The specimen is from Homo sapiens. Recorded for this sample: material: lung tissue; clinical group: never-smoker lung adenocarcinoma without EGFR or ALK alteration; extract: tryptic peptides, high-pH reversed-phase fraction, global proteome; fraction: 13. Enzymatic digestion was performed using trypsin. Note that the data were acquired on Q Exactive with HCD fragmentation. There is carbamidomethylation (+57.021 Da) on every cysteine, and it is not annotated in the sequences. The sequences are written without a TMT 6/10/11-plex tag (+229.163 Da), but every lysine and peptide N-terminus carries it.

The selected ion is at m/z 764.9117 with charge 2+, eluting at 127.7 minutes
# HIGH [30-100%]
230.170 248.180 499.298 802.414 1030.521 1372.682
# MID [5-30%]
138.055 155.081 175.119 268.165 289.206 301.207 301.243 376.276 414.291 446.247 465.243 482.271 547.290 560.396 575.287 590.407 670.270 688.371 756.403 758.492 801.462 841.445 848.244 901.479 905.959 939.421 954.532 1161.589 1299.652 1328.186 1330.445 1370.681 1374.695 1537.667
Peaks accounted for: {"PG internal": 155.081, "y1": 175.119, "cleaved tag": 230.170, "PGL internal": 268.165, "a1": 289.206, "b2": 446.247, "y5-NH3": 482.271, "y5": 499.298, "a3": 547.290, "b3": 575.287, "b4": 688.371, "prec-NH3^2": 756.403, "b5": 802.414, "y8": 841.445, "b6": 901.479, "y9": 954.532, "b7": 1030.521}
Call: SEELNVEPGLGR - very high, 99%
Formula: C62[13C]4H110N17[15N]O23
Monoisotopic mass: 1527.8096 Da
Precursor error: -0.5 ppm
Intensity explained: 60%
Bonds covered: 7 of 11
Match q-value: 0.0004
Organism: Homo sapiens